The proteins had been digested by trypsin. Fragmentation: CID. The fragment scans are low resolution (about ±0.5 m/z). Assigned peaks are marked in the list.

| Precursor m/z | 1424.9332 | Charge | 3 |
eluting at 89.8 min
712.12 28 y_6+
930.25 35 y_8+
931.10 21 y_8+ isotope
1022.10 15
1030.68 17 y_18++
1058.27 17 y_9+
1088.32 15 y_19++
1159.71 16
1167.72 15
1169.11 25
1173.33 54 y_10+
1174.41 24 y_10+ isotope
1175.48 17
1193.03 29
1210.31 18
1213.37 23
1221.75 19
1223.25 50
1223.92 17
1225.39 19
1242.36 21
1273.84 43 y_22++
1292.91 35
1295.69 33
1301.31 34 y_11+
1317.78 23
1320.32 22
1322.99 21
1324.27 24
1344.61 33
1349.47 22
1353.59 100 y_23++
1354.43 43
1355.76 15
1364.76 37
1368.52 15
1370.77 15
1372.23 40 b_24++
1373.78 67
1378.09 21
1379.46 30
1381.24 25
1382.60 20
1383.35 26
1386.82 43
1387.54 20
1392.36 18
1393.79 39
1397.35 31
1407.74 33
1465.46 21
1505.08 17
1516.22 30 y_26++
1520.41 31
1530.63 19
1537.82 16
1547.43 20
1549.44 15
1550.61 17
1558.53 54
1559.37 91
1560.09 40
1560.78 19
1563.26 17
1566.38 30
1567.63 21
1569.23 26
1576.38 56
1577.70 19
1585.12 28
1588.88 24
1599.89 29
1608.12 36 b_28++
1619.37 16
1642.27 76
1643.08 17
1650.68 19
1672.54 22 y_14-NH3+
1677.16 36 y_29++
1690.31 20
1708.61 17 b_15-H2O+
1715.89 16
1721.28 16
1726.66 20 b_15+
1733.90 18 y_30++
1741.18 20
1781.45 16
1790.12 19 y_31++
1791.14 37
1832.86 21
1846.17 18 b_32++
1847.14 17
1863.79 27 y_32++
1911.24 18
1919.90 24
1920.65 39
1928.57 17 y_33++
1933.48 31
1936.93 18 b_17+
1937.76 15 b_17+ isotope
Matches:
- EGVMEFLLANHPLDC(cam)PIC(cam)DQGGEC(cam)DLQDQSMMFGSDR isolated at M+1 (60%)
- EGVMEFLLANHPLDC(cam)PIC(cam)DQGGEC(cam)DLQ(deam)DQSMMFGSDR (5%)
Measured neutral mass: 4271.778 Da (M+1 peak)